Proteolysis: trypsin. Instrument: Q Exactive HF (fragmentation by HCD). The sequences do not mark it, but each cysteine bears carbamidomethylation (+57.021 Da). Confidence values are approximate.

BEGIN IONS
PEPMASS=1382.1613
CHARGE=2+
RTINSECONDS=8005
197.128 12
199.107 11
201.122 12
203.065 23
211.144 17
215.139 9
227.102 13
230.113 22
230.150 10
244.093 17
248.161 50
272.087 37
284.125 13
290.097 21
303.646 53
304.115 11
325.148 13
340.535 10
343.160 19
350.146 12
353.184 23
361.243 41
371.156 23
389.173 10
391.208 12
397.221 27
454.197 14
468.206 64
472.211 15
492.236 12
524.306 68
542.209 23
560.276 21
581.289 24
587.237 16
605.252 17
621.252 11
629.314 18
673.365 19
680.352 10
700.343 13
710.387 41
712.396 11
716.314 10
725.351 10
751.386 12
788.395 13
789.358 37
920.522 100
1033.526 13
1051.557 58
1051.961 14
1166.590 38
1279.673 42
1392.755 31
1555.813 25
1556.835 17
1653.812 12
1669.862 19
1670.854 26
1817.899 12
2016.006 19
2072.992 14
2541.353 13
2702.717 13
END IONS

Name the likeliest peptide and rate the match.
SDSVTDSGPTFNYLLDMPLWYLTK
Reliability: very high, 99%
Alternative assignments: none

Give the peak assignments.
internal-LT-H2O = 197.128, internal-PT = 199.107, internal-VT = 201.122, b2 = 203.065, internal-PL = 211.144, internal-LT = 215.139, y2-H2O = 230.150, y2 = 248.161, b3-H2O = 272.087, b3 = 290.097, internal-TDS = 304.115, internal-SGPT = 343.160, y3 = 361.243, b4-H2O = 371.156, internal-PLW = 397.221, y4 = 524.306, b6-H2O = 587.237, internal-PLWYL = 673.365, y5 = 710.387, y7 = 920.522, y8 = 1051.557, y9 = 1166.590, y10 = 1279.673, y11 = 1392.755, y12 = 1555.813, y13 = 1669.862, y13 M+1 = 1670.854